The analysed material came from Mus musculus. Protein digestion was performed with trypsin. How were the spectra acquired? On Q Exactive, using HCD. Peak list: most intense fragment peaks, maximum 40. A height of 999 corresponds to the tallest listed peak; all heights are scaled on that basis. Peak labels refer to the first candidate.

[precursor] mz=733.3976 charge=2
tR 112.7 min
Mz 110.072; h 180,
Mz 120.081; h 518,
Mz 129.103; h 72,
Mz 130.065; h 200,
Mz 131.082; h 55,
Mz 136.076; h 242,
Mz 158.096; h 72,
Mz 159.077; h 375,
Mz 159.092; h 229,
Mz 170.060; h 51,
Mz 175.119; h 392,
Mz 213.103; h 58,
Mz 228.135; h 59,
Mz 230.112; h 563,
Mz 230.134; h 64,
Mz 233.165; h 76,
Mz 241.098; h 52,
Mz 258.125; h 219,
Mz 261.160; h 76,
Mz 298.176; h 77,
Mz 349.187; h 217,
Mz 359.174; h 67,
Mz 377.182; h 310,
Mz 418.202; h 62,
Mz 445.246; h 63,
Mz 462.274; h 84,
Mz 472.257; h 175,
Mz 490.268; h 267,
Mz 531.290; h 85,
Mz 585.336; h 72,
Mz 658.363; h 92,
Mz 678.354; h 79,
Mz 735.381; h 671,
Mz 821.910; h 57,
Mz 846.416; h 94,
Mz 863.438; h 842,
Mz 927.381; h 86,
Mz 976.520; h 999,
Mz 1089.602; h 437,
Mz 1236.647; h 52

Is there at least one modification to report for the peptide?
No reportable modification.

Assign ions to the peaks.
imm F = 120.081, a2 = 131.082, b2 = 159.077, y1 = 175.119, b3 = 230.112, int. FL-CO = 233.165, int. FL = 261.160, a4 = 349.187, b4-H2O = 359.174, b4 = 377.182, y3 = 418.202, a5 = 462.274, b5-H2O = 472.257, b5 = 490.268, y4 = 531.290, b6-H2O = 585.336, y5 = 678.354, y6 = 735.381, y7-NH3 = 846.416, y7 = 863.438, y8 = 976.520, y9 = 1089.602

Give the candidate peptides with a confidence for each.
TGAFLLQGFIQDR
Match probability: 99%
Lower-ranked matches: none

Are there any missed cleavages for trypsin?
No.